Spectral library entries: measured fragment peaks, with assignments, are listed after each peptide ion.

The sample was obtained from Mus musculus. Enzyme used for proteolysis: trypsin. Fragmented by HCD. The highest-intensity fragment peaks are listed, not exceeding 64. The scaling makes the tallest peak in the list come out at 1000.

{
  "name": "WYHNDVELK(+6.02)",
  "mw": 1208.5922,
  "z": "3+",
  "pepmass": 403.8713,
  "mzs": [170.060, 135.122, 634.366, 153.133, 145.097, 120.081, 159.092, 136.106, 266.217, 110.072, 136.076, 132.081, 183.113, 487.298, 173.092, 175.119, 129.102, 187.144, 301.129, 388.230, 580.379, 210.154, 201.123, 430.732, 200.139, 323.238, 377.249, 102.055, 699.251, 350.129, 221.597, 101.071, 723.396, 522.312, 219.149, 143.118, 288.203, 395.260, 229.118, 130.065, 166.061, 197.128, 129.066, 494.329, 207.113, 215.139, 305.562, 247.111, 284.103, 705.405, 530.199, 132.102, 595.248, 147.113, 248.206, 273.135, 369.223, 173.129, 512.262, 450.338, 436.321, 229.154, 187.107, 264.943],
  "intensities": [1000, 575, 574, 531, 521, 447, 387, 371, 360, 344, 328, 294, 275, 246, 206, 202, 189, 183, 181, 176, 166, 157, 147, 140, 134, 130, 128, 127, 113, 112, 111, 98, 97, 90, 88, 86, 83, 82, 78, 76, 74, 70, 70, 68, 67, 66, 66, 65, 65, 65, 64, 62, 61, 60, 59, 58, 58, 57, 56, 56, 55, 55, 55, 54],
  "annotation": ["", "y1-H2O", "", "y1", "", "", "imm W", "y1-NH3", "y2", "imm H", "imm Y", "", "", "", "", "", "", "", "b4^2", "", "", "", "", "y7^2", "", "", "y3-H2O", "imm E", "b5-NH3", "b5-NH3^2", "", "", "y6", "", "", "", "", "y3", "", "", "", "", "", "y4", "", "", "", "", "", "", "int(YHND)", "", "", "", "y2-H2O", "", "", "", "y8^2", "", "", "", "", ""]
}
Conf.: 0.99

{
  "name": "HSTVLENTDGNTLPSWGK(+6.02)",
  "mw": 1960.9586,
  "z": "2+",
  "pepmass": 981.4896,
  "mzs": [580.318, 110.072, 225.098, 396.233, 210.154, 159.092, 116.983, 425.213, 270.145, 171.076, 207.088, 407.203, 667.339, 483.266, 1382.655, 538.298, 242.150, 308.135, 965.515, 972.980, 562.308, 693.403, 135.122, 302.063, 326.146, 1364.646, 246.098, 353.161, 1251.563, 997.459, 1295.638, 153.133, 991.832, 827.476, 305.566, 991.495, 1424.671, 626.281, 631.311, 185.092, 972.477, 635.287, 175.119, 764.419, 1184.112, 1269.567, 790.074, 520.286, 963.972, 1537.758, 397.220, 379.207, 586.331, 428.193, 169.061, 410.183, 794.454, 1080.541, 129.102, 179.093, 371.171, 1181.592, 472.131, 963.505],
  "intensities": [1000, 369, 347, 245, 163, 158, 146, 128, 124, 121, 112, 107, 95, 95, 93, 84, 81, 81, 81, 78, 77, 77, 74, 73, 71, 70, 65, 64, 59, 56, 56, 55, 54, 52, 51, 49, 47, 47, 47, 46, 45, 44, 43, 43, 42, 42, 42, 41, 41, 41, 40, 40, 39, 39, 38, 38, 38, 38, 37, 37, 36, 36, 36, 35],
  "annotation": ["y5", "imm H", "b2", "y3", "y2", "imm W", "", "b4", "", "", "b2-H2O", "b4-H2O", "b6", "y4", "b13", "b5", "", "b3-H2O", "y9", "precursor-NH3^2", "y5-H2O", "y6", "y1-H2O", "", "b3", "b13-H2O", "", "int(PSW-H2O)", "b12-H2O", "b9", "y12", "y1", "", "", "", "", "y13", "b12-H2O^2", "", "int(PS)", "precursor-H2O^2", "b12^2", "", "", "", "b12", "", "b5-H2O", "", "y14", "a4", "y3-NH3", "", "int(PSWG)", "", "", "y7", "y10", "", "", "int(PSW)", "y11", "", ""]
}
Conf.: 0.99

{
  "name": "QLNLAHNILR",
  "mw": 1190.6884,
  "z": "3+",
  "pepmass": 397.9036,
  "mzs": [110.072, 120.081, 197.128, 515.330, 175.119, 326.698, 135.122, 129.102, 116.983, 199.180, 201.123, 652.388, 143.118, 569.306, 200.139, 173.128, 451.265, 723.426, 153.133, 338.182, 136.076, 522.303, 362.216, 196.144, 288.202, 228.134, 250.185, 101.071, 147.113, 401.287, 339.166, 594.342, 209.103, 467.267, 159.092, 166.086, 538.843, 215.139, 225.123, 537.351, 171.113, 185.165, 170.060, 183.113, 129.066, 130.086, 136.106, 243.133, 268.159, 132.102, 682.390, 392.233, 224.139, 681.405, 141.066, 567.275, 458.753, 294.181, 391.900, 214.154, 367.208, 158.092, 271.176, 366.176],
  "intensities": [1000, 851, 726, 599, 549, 493, 473, 411, 396, 375, 338, 314, 300, 268, 259, 252, 238, 215, 213, 212, 207, 196, 188, 186, 185, 184, 182, 181, 173, 173, 167, 161, 149, 146, 141, 134, 133, 133, 127, 121, 121, 120, 118, 118, 116, 111, 110, 107, 106, 106, 102, 102, 101, 99, 97, 95, 95, 94, 93, 91, 90, 90, 89, 86],
  "annotation": ["imm H", "", "", "y4", "y1", "y5^2", "", "", "", "", "", "y5", "", "", "", "", "b4-H2O", "y6", "", "b3-H2O", "", "b5-H2O", "y6^2", "", "y2", "", "", "a1", "", "y3", "b3-NH3", "", "", "y8-NH3^2", "", "", "", "", "b2-NH3", "", "", "", "", "", "", "", "", "", "", "", "", "precursor-H2O^3 iso1", "b2-H2O", "", "", "", "", "", "precursor-H2O^3", "a2", "", "y1-NH3", "y2-NH3", ""]
}
Conf.: 0.99

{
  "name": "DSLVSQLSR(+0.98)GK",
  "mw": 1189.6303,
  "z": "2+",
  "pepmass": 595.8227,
  "mzs": [298.139, 776.426, 316.150, 110.072, 759.399, 733.421, 120.081, 203.066, 135.122, 305.571, 216.098, 204.134, 448.251, 185.165, 136.076, 875.496, 175.071, 129.102, 858.468, 201.124, 329.182, 337.150, 530.293, 159.092, 561.335, 115.087, 270.145, 832.489, 405.245, 101.071, 244.165, 143.118, 202.118, 242.150, 102.055, 415.218, 416.214, 173.128, 431.224, 197.128, 325.187, 187.144, 183.149, 215.139, 187.071, 361.219, 213.159, 568.344, 185.056, 629.361, 187.108, 169.133, 229.118, 147.113, 141.102, 185.092, 132.102, 646.389, 129.066, 175.119, 288.154, 315.202, 130.050, 322.187],
  "intensities": [1000, 487, 429, 312, 291, 268, 220, 219, 214, 195, 184, 179, 165, 161, 157, 152, 152, 146, 139, 132, 120, 113, 103, 94, 90, 90, 90, 90, 89, 86, 85, 85, 83, 82, 79, 79, 77, 75, 70, 69, 68, 65, 65, 64, 63, 62, 61, 59, 59, 58, 57, 55, 37, 36, 35, 35, 34, 33, 32, 31, 31, 31, 30, 30],
  "annotation": ["b3-H2O", "y7", "b3", "", "y7-NH3", "", "", "b2", "", "", "int(SQ)", "y2", "y4", "int(LV-CO)", "", "y8", "a2", "y1-H2O", "y8-NH3", "int(SL)", "int(SQL)", "", "", "", "y5", "", "", "", "", "imm Q", "", "", "", "int(QL)", "", "b4", "int(SQLS)", "int(SL-CO)", "y4-NH3", "", "", "", "", "", "", "y3", "int(LV)", "", "b2-H2O", "", "y2-NH3", "", "", "y1", "", "", "", "", "", "", "a3", "", "", ""]
}
Conf.: 0.90

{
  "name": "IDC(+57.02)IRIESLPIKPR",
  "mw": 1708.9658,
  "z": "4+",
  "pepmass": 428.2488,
  "mzs": [610.403, 305.705, 400.267, 874.408, 513.351, 987.492, 272.171, 183.149, 532.968, 553.371, 856.397, 129.102, 959.497, 120.081, 759.380, 787.378, 175.119, 201.123, 211.144, 177.102, 661.419, 133.061, 276.065, 305.575, 183.113, 285.087, 170.060, 130.065, 173.129, 599.351, 380.195, 437.708, 394.191, 494.626, 545.250, 872.468, 255.145, 368.903, 631.341, 159.092, 229.118, 614.398, 199.181, 844.473, 810.520, 593.377, 147.113, 846.411, 581.340, 651.413, 741.372, 969.485, 229.154, 133.043, 215.139, 136.076, 672.352, 383.240, 527.298, 658.333, 102.055, 243.134, 157.134, 305.554],
  "intensities": [1000, 704, 353, 312, 240, 206, 189, 187, 146, 141, 128, 125, 115, 94, 91, 91, 91, 79, 79, 67, 63, 61, 61, 60, 60, 57, 53, 52, 50, 50, 49, 49, 49, 48, 46, 43, 42, 39, 39, 38, 37, 36, 36, 36, 35, 33, 31, 30, 28, 28, 26, 26, 25, 25, 24, 23, 15, 15, 15, 14, 14, 14, 13, 13],
  "annotation": ["y5", "y5^2", "y3", "", "y4", "b8", "y2", "int(LP-CO)", "y13^3", "", "", "", "a8", "", "", "", "y1", "a2", "int(LP)", "", "y11^2", "", "int(DC(+57.02))", "", "", "", "", "", "", "", "", "", "", "y12^3", "int(DC(+57.02)IR)", "", "y2-NH3", "", "", "", "b2", "", "", "", "y7", "y5-NH3", "", "", "", "", "", "b8-H2O", "", "imm C(cam)", "int(IE-CO)", "", "", "y3-NH3", "", "b5", "imm E", "int(IE)", "", ""]
}
Conf.: 0.99